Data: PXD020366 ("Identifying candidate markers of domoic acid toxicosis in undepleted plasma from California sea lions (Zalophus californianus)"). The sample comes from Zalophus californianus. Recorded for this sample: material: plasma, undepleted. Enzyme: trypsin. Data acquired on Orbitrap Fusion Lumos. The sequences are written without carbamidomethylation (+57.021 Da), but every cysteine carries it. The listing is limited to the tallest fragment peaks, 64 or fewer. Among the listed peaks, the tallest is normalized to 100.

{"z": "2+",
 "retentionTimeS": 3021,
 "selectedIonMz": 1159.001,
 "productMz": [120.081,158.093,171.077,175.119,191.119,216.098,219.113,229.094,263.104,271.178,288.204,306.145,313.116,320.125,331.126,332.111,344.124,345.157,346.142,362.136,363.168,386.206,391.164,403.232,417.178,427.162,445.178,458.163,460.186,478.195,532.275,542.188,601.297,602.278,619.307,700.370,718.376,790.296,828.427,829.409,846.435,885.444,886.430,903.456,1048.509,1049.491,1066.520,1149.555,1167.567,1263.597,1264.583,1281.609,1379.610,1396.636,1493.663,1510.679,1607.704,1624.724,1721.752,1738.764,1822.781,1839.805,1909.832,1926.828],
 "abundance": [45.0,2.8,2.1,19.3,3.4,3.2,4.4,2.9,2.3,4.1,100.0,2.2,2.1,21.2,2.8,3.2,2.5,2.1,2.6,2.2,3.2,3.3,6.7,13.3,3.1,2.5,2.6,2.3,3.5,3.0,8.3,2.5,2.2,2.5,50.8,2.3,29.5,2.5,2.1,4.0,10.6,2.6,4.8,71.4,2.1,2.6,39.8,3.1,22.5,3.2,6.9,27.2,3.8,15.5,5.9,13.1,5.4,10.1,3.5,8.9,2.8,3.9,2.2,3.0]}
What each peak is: 288.20: y2 | 903.46: y8 | 619.31: y5 | 120.08: imm. F | 1066.52: y9 | 718.38: y6 | 1281.61: y11 | 1167.57: y10 | 320.13: b3 | 175.12: y1 | 1396.64: y12 | 403.23: y3 | 1510.68: y13 | 846.44: y7 | 1624.72: y14 | 1738.76: y15 | 532.28: y4 | 1264.58: y11-NH3 | 391.16: b4 | 1493.66: y13-NH3 | 1607.70: y14-NH3 | 886.43: y8-NH3 | 219.11: int(FA) | 271.18: y2-NH3 | 829.41: y7-NH3 | 1839.81: y16 | 1379.61: y12-NH3 | 1721.75: y15-NH3 | 460.19: b5-H2O | 191.12: int(FA-CO) | 386.21: y3-NH3 | 363.17: a4 | 1263.60: y11-H2O | 332.11: int(SED) | 216.10: int(TN) | 1149.56: y10-H2O | 478.20: b5 | 229.09: int(NN) | 331.13: int(DNT) | 1822.78: y16-NH3 | 158.09: y1-NH3 | 1049.49: y9-NH3 | 885.44: y8-H2O | 344.12: int(NND) | 602.28: y5-NH3 | 790.30: b8-NH3 | 458.16: int(NNND) | 700.37: y6-H2O | 263.10: int(DF) | 601.30: y5-H2O | 1909.83: y17-NH3 | 306.15: int(FAS) | 828.43: y7-H2O | 1048.51: y9-H2O | 313.12: int(DNT-H2O)
Putative IDs:
1. GDFASTNNNDNTYGQVSEDLR, confident, 99%
Chemical formula: C94H141N29O40 | Monoisotopic mass: 2315.9891 Da | Matched intensity: 97% | Backbone bonds with an ion: 18 of 20 | Source protein: Fibrinogen alpha chain (FGA, A0A6J2DLB9) | Location: 115-135 | Protein's organism: Zalophus californianus | Residues the ladder does not order: G1-F3